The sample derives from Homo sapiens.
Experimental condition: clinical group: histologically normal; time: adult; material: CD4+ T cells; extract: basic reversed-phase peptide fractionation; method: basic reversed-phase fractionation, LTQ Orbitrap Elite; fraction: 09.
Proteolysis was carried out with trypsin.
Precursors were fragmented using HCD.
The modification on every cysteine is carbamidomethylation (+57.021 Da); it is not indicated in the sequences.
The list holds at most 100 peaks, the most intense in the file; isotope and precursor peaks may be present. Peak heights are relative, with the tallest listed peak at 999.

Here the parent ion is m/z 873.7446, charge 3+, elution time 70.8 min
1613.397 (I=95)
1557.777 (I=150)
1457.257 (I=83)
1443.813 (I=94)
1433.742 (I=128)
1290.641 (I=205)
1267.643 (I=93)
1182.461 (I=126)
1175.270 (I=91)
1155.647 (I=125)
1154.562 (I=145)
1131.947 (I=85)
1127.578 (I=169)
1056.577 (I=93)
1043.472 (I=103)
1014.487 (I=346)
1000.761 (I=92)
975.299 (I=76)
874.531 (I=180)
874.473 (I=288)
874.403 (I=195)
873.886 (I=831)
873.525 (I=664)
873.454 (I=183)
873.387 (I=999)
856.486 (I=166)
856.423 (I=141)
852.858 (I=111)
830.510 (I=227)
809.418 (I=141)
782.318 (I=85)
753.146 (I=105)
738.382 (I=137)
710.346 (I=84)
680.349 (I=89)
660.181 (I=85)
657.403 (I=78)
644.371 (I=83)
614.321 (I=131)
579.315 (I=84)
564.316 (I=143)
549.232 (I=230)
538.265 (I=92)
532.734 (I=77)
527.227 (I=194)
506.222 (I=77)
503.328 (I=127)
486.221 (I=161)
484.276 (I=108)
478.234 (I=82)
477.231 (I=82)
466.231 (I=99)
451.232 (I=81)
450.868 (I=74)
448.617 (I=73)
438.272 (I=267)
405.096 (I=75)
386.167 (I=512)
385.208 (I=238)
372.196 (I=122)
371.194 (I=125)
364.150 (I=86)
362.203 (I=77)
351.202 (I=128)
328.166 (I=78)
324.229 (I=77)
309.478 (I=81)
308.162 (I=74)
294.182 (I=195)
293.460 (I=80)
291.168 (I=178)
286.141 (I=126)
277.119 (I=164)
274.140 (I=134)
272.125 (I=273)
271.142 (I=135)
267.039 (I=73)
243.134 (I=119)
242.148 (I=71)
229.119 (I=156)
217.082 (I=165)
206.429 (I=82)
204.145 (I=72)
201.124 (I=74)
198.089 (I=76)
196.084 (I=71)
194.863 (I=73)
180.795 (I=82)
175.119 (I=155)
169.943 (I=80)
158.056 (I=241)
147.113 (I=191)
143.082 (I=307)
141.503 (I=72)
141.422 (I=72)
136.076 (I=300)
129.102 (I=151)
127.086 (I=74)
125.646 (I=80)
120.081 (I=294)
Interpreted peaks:
147.113 y1 +K
294.182 y2 +F
351.202 y3 +G
466.231 y4 +D
579.315 y5 +I
1014.487 y9
1127.578 y10 +I
1290.641 y11 +Y
143.082 b1 +(+43.01)-V
272.125 b2 +E
385.208 b3 +L
129.102 y1-H2O
286.141 internal IDG
478.234 internal SNYI
120.081 imm F
136.076 imm Y
Match: (+43.01)-VELSEINGDAGSNYINASYIDGFK
Confidence in the match: 90%
Other contenders: none
PTMs: carbamylation on the N-terminus | Calculated monoisotopic mass: 2618.2136 Da | Mass error: -0.6 ppm | Cleavages seen: 11 of 23 | Organism: Homo sapiens | Observed mass: 2618.212 Da